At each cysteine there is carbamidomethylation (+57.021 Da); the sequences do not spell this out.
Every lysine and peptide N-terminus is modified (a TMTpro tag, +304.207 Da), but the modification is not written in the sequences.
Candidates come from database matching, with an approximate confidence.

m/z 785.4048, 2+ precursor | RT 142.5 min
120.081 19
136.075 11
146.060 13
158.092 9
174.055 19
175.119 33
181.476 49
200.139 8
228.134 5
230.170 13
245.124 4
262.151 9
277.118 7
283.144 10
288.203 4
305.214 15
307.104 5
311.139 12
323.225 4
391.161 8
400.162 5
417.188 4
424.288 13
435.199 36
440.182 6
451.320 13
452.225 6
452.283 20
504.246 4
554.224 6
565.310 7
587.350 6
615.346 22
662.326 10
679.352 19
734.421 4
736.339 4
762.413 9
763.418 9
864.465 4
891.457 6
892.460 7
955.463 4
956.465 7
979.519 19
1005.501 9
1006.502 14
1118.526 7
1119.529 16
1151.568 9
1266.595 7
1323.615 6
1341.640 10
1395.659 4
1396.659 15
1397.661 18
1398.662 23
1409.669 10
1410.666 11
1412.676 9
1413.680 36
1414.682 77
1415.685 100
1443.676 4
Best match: FYFENLW[Trp->Kynurenin]SR (strong)
Modified residues: oxidation to kynurenine on W7 | Mass error: +0.1 ppm | Precursor neutral mass: 1568.795 Da
Fragment assignments:
* 120.08 = Imm-F
* 136.08 = Imm-Y
* 158.09 = y1-NH3
* 175.12 = y1
* 245.12 = y2-NH3
* 262.15 = y2
* 305.21 = whole tag
* 391.16 = internal-FEN
* 424.29 = a1
* 435.20 = y3-NH3
* 440.18 = internal-YFE
* 452.23 = y3
* 452.28 = b1
* 504.25 = internal-FENL
* 554.22 = internal-YFEN
* 565.31 = y4
* 587.35 = a2
* 615.35 = b2
* 662.33 = y5-NH3
* 679.35 = y5
* 734.42 = a3
* 762.41 = b3
* 891.46 = b4
* 892.46 = b4 isotope
* 955.46 = y7
* 1005.50 = b5
* 1118.53 = y8

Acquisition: The study's record names Homo sapiens and Mus musculus. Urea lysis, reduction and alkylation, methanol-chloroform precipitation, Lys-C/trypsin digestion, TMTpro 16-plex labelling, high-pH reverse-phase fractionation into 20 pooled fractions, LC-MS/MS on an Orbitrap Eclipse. The sample: run type: fraction series; material: hippocampus; tmt channels: wild type and Crbn knockout mice (4 each); fraction: 10. Protease: trypsin. Measured on Orbitrap Eclipse (HCD).